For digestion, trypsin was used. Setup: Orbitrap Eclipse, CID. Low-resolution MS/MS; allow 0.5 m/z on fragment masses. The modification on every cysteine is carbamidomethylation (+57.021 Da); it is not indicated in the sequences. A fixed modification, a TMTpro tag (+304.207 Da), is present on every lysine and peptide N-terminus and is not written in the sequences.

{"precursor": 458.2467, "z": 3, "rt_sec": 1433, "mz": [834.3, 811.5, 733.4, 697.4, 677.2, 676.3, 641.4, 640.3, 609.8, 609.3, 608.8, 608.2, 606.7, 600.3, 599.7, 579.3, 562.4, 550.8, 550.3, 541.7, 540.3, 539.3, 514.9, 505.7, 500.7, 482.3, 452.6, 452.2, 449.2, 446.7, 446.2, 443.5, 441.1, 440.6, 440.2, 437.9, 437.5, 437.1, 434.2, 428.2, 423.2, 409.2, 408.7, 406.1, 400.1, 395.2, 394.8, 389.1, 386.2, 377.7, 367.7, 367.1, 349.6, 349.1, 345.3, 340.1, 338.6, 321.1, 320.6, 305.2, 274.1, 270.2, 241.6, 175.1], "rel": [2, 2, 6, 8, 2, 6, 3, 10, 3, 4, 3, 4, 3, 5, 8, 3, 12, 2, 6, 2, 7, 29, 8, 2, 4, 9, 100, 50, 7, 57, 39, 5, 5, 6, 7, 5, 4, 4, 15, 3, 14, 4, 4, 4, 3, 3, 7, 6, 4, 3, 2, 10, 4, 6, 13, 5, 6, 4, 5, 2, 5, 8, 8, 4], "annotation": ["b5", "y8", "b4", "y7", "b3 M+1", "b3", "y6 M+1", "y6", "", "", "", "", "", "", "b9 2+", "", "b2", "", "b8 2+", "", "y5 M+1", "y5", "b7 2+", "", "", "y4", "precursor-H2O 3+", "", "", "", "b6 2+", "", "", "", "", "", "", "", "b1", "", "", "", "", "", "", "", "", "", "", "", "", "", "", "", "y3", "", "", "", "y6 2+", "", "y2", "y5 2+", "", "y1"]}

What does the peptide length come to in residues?
Residues: 10.

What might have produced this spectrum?
* EQNGTGHAVR	99%

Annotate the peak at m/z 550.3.
mz=550.3; ion=b8 2+; description=the first 8 residues (EQNGTGHA), charge 2+